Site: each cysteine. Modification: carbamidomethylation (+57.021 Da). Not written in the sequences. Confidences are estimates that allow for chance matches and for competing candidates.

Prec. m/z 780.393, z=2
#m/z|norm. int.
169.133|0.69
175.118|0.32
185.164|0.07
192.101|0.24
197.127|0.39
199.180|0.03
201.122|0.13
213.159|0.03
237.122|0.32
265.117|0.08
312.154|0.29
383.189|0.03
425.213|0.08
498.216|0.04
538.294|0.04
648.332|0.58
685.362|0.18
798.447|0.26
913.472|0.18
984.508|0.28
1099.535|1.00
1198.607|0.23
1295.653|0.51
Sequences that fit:
1) YTPVDADLFLSYR - 99%
Theoretical neutral mass: 1558.7668 Da | Matched intensity: 94% | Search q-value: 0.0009 | Precursor neutral mass: 1558.771 Da
Fragment matches:
169.133 internal-PV-CO
175.118 y1
197.127 internal-PV
201.122 internal-LS
237.122 a2
265.117 b2
312.154 internal-PVD
383.189 internal-PVDA
425.213 y3
498.216 internal-PVDAD
538.294 y4
648.332 y11²⁺
685.362 y5
798.447 y6
913.472 y7
984.508 y8
1099.535 y9
1198.607 y10
1295.653 y11

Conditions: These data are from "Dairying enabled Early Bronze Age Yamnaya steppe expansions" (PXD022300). Sample details: organism: Homo sapiens; material: dental calculus (ancient). The proteins had been digested by trypsin. Spectra were acquired on Q Exactive HF.